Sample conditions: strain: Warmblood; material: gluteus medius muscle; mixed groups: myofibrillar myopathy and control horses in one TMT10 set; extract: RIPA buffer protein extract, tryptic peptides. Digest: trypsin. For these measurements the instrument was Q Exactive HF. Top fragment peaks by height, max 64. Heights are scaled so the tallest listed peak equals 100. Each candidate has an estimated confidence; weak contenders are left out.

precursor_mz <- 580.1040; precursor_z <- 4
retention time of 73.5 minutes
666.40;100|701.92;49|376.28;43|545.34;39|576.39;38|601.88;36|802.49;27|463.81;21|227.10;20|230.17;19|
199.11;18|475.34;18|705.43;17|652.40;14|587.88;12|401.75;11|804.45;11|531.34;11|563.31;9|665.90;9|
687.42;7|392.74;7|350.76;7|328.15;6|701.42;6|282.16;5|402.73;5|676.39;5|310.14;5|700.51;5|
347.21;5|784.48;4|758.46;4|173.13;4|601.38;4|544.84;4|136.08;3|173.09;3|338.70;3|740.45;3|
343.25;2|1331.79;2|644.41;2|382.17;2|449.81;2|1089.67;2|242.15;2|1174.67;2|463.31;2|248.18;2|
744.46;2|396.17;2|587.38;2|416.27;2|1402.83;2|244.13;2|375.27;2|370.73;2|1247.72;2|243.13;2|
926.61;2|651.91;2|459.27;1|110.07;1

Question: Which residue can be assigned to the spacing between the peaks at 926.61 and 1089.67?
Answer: The peaks are 163.06 apart, matching tyrosine (Y) with residue mass 163.06.

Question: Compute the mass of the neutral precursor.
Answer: Computed: 2316.387 Da. Method: (m/z − 1.00728) × 4.

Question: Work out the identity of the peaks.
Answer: 666.40 is b7^2, 701.92 is b8^2, 376.28 is y1, 545.34 is b5^2, 576.39 is y3, 601.88 is b6^2, 802.49 is y5, 463.81 is b4^2, 227.10 is PE internal, 230.17 is intact tag, 199.11 is PE-CO internal, 475.34 is y2, 705.43 is y4, 401.75 is y5^2, 687.42 is y4-H2O, 392.74 is y5-H2O^2, 350.76 is b2^2, 328.15 is PET internal, 310.14 is PET-H2O internal, 700.51 is b2, 784.48 is y5-H2O, 758.46 is b9^2, 136.08 is Y immonium, 343.25 is b1, 1331.79 is b7, 1089.67 is b5, 1402.83 is b8, 243.13 is LE internal, 926.61 is b4

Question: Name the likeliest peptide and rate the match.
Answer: (tmt)-LK(tmt)PEYLEALPETVK(tmt) - firm

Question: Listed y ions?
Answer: y1, y2, y3, y4 and y5.

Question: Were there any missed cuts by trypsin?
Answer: Missed sites: 0.

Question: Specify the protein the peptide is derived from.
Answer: Glutathione S-transferase (F6Z2I7), residues 205 to 218.